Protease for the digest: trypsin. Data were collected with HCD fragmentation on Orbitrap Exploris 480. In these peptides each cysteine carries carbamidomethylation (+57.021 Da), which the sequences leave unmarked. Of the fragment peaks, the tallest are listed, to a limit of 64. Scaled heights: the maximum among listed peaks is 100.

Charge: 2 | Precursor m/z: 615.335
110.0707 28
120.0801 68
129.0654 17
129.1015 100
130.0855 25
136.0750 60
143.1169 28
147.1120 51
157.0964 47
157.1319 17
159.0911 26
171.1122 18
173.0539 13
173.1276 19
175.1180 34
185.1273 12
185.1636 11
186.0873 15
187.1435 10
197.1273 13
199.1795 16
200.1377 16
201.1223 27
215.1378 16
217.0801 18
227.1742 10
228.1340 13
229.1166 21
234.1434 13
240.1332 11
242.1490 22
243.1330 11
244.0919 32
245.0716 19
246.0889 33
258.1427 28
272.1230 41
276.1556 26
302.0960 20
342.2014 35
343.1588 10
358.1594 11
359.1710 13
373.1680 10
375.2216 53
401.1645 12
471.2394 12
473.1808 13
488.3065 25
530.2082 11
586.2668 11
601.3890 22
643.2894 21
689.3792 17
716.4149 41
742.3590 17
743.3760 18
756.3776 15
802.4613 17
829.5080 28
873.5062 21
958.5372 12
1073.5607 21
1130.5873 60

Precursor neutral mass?
Neutral mass = 2 × (m/z − 1.00728) = 1228.655 Da.

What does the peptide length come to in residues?
Its length is 11 residues.

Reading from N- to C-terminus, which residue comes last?
That is lysine (K).

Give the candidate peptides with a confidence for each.
VGDELDLIVEK (0.99)

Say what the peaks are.
ion	m/z
a2	129.1015
y10	1130.5873
y3	375.2216
y1	147.1120
b2	157.0964
y6	716.4149
b3	272.1230
internal LDL	342.2014
y2-H2O	258.1427
y2	276.1556
y4	488.3065
y1-NH3	130.0855
y5	601.3890
y9	1073.5607
internal GDE	302.0960
b7	742.3590
internal ELDL	471.2394
y8	958.5372
b4	401.1645
internal DEL	358.1594
a4	373.1680

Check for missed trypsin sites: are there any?
Zero.

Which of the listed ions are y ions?
y1, y2, y3, y4, y5, y6, y8, y9 and y10.